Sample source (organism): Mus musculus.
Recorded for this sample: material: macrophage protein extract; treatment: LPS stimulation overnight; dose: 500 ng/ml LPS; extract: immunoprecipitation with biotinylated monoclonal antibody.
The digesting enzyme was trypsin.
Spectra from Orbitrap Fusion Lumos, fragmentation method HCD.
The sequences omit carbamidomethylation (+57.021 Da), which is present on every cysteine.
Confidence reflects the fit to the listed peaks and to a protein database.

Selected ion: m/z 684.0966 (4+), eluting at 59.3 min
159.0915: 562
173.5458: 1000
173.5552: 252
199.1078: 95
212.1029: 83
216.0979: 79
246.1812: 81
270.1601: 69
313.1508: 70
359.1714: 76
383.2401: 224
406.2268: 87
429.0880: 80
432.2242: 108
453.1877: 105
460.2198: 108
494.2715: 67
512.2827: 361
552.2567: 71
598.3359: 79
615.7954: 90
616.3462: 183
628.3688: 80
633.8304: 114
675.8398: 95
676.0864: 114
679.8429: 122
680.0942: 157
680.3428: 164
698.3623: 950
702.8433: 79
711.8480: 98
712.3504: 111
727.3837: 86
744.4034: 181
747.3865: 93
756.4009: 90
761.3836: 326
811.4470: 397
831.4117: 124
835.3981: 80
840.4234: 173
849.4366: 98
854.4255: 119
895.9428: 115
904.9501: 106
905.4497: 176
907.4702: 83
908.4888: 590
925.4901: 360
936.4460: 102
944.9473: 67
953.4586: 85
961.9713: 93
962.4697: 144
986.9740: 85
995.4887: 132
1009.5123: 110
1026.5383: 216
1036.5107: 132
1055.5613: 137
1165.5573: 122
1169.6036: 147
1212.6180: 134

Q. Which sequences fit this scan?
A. KWTSLQYEEKEVWTNLWEHVK
ID confidence: 99%

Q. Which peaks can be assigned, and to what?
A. 159.0915 -> immonium W | 216.0979 -> TN internal | 246.1812 -> y2 | 383.2401 -> y3 | 406.2268 -> y6^2+ | 453.1877 -> WEH internal | 494.2715 -> y4-H2O | 512.2827 -> y4 | 552.2567 -> WEHV internal | 598.3359 -> b5-H2O | 616.3462 -> b5 | 679.8429 -> precursor-NH3^4+ | 680.0942 -> precursor-NH3^4+ isotope | 680.3428 -> precursor-NH3^4+ 2nd isotope | 698.3623 -> y5 | 702.8433 -> b11-H2O^2+ | 711.8480 -> b11^2+ | 712.3504 -> y11-NH3^2+ | 727.3837 -> b6-NH3 | 744.4034 -> b6 | 761.3836 -> b12^2+ | 811.4470 -> y6 | 840.4234 -> y13-H2O^2+ | 849.4366 -> y13^2+ | 854.4255 -> b13^2+ | 895.9428 -> b14-H2O^2+ | 904.9501 -> b14^2+ | 905.4497 -> y14-NH3^2+ | 907.4702 -> b7 | 925.4901 -> y7 | 953.4586 -> b15-NH3^2+ | 961.9713 -> b15^2+ | 962.4697 -> b15^2+ isotope | 986.9740 -> y15-NH3^2+ | 995.4887 -> y15^2+ | 1009.5123 -> y8-NH3 | 1026.5383 -> y8 | 1036.5107 -> b8 | 1165.5573 -> b9 | 1212.6180 -> y9

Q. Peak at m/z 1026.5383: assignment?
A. The signal at m/z 1026.5383 is annotated y8: the last 8 residues (TNLWEHVK), charge 1+.

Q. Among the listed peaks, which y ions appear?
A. y2, y3, y4, y5, y6, y7, y8, y9, y13 and y15.

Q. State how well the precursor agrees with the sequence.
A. The error is -0.9 ppm, given a calculated m/z of 684.0972.